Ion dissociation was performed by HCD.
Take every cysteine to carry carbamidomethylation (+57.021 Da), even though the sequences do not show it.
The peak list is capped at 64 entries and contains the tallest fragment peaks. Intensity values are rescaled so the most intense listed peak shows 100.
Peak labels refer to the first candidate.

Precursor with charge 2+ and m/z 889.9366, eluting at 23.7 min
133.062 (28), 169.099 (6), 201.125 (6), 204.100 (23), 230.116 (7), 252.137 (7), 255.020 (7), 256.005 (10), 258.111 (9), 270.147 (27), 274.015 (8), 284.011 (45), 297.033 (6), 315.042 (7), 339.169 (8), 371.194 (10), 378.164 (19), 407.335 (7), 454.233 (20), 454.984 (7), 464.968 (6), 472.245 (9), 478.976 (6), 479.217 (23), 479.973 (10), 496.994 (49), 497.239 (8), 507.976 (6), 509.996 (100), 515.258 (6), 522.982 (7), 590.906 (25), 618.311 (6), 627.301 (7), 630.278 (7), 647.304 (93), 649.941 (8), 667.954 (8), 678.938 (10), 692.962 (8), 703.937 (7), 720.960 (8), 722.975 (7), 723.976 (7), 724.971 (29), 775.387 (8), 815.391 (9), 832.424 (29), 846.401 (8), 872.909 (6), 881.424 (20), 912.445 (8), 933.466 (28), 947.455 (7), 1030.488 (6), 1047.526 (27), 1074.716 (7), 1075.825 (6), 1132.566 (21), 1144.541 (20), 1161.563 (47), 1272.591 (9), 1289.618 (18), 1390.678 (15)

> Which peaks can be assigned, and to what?
133.062,y1 +N
204.100,y2 +A
378.164,y4 +SS
479.217,y5 +T
647.304,y7 +PA
832.424,y9 +GK
933.466,y10 +T
1047.526,y11 +N
1161.563,y12 +N
1289.618,y13 +Q
1390.678,y14 +T
201.125,b2 +LS
618.311,b6
846.401,b8 +NN
947.455,b9 +T
1132.566,b11 +GK
630.278,y7-NH3
815.391,y9-NH3
1030.488,y11-NH3
515.258,y11-H2O^2
1144.541,y12-NH3
1272.591,y13-NH3
270.147,b3-H2O
371.194,b4-H2O
472.245,b5-H2O
881.424,precursor-NH3^2
169.099,internal PA
230.116,internal TQ

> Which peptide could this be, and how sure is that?
LSSTTQNNTGKPATSSAN (99%)

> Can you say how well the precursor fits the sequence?
Theoretical m/z 889.9294; mass error +8.1 ppm.